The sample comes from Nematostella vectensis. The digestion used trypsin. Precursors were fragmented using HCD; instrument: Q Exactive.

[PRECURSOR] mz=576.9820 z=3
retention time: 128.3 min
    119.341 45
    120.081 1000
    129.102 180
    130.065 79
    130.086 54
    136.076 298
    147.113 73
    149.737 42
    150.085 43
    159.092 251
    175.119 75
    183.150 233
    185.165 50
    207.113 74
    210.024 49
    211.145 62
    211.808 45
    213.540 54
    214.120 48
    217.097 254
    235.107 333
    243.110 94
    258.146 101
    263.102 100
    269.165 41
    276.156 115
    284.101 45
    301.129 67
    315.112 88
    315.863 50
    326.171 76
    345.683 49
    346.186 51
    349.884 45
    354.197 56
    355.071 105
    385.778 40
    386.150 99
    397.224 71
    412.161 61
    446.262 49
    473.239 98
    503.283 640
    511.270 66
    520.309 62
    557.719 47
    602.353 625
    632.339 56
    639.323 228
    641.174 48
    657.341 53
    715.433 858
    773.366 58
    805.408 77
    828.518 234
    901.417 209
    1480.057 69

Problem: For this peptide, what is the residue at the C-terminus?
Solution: Lysine, i.e. K.

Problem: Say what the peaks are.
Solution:
147.113 y1 +K
276.156 y2 +E
446.262 y4 +GI
503.283 y5 +G
602.353 y6 +V
715.433 y7 +I
828.518 y8 +I
263.102 b2 +FD
473.239 b4 +PL
773.366 b6 +WN
901.417 b7 +Q
129.102 y1-H2O
130.086 y1-NH3
258.146 y2-H2O
235.107 a2
183.150 internal PL-CO
211.145 internal PL
214.120 internal VGG
243.110 internal NQ
301.129 internal WN
326.171 internal DPL
397.224 internal PLW
511.270 internal PLWN
639.323 internal PLWNQ
120.081 immonium F
159.092 immonium W

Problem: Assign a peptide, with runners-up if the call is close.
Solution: FDPLWNQIIVGGIEK
How sure: very high
Not ruled out: -

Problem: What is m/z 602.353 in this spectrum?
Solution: m/z 602.353 is labelled y6, which refers to the last 6 residues (VGGIEK), charge 1+.

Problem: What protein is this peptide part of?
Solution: Proteasome subunit beta (NEMVEDRAFT_v1g167347, A7S7D6), residues 146 to 160.

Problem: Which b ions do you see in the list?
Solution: b2, b4, b6 and b7.